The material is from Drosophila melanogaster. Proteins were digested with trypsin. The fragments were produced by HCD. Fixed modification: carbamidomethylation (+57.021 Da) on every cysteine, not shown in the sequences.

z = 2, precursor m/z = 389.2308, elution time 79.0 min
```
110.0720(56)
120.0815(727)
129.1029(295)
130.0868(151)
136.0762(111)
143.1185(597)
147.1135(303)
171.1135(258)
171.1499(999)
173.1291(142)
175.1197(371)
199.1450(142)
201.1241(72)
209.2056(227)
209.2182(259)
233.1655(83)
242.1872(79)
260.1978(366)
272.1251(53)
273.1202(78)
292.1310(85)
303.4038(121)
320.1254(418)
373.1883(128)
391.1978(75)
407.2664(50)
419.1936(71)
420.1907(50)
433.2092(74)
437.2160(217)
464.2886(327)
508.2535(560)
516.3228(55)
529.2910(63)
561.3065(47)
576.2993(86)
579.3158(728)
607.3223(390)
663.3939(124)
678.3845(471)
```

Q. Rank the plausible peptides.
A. VVDGFLK
Estimated confidence: 0.99
Other possibilities: n/a

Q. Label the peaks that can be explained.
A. 171.15 -> a2; 579.32 -> y5; 120.08 -> F immonium; 678.38 -> y6; 320.13 -> internal DGF; 260.20 -> y2; 464.29 -> y4; 147.11 -> y1; 129.10 -> y1-H2O; 130.09 -> y1-NH3; 199.15 -> b2; 242.19 -> y2-H2O; 433.21 -> internal DGFL; 419.19 -> internal VDGF; 272.13 -> internal VDG; 407.27 -> y3; 561.31 -> y5-H2O

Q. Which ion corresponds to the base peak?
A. The peak at m/z 171.1499 is assigned to a2, which represents the first 2 residues (VV), charge 1+, minus CO.